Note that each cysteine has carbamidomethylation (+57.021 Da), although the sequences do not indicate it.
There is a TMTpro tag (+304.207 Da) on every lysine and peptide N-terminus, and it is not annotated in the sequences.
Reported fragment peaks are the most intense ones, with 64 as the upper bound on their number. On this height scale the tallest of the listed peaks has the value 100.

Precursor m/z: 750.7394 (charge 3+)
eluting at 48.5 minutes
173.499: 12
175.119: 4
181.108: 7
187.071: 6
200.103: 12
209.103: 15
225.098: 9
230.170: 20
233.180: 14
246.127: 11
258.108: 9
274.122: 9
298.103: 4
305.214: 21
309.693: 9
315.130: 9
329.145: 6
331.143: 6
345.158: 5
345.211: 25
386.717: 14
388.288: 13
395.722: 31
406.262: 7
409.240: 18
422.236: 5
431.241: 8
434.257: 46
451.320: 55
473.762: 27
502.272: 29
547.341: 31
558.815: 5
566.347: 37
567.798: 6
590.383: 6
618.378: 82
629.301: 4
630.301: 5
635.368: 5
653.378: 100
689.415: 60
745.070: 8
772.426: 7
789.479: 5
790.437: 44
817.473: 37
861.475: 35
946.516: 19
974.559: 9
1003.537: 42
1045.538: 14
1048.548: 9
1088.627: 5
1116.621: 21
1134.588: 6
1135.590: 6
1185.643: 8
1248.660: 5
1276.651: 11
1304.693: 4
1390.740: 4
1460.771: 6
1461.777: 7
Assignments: int AH-CO 181.108, int EG 187.071, int AQ 200.103, int AH 209.103, int HS 225.098, int LC-CO 246.127, int QE 258.108, int LC 274.122, intact tag 305.214, int QEG 315.130, int AQE 329.145, int GLC 331.143, int CIA 345.158, y4-H2O 2+ 386.717, y4 2+ 395.722, a1 406.262, y5-H2O 2+ 422.236, y5 2+ 431.241, b1 434.257, y1 451.320, b2 547.341, y2 566.347, y7 2+ 567.798, a3 590.383, b3 618.378, y3-H2O 635.368, y3 653.378, b4 689.415, precursor-NH3 3+ 745.070, y4-H2O 772.426, a5 789.479, y4 790.437, b5 817.473, y5 861.475, b6 946.516, y6 974.559, b7 1003.537, a8 1088.627, b8 1116.621, y7 1134.588, y7 iso1 1135.590, a9 1248.660, b9 1276.651, y9 1304.693, b11 1460.771, b11 iso1 1461.777
Proposed sequence: ELAAQEGLCIAHSDK (0.99)
Modifications: only the fixed ones
Molecular formula: C84[13C]14H162N22[15N]4O31S
Theoretical neutral mass: 2249.1971 Da
Precursor error: -0.3 ppm
Intensity explained: 80%
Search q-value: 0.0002

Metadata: The sample was sourced from Rattus norvegicus. Recorded for this sample: material: whole brain. Digested with trypsin. Acquisition details: instrument Orbitrap Fusion, fragmentation HCD.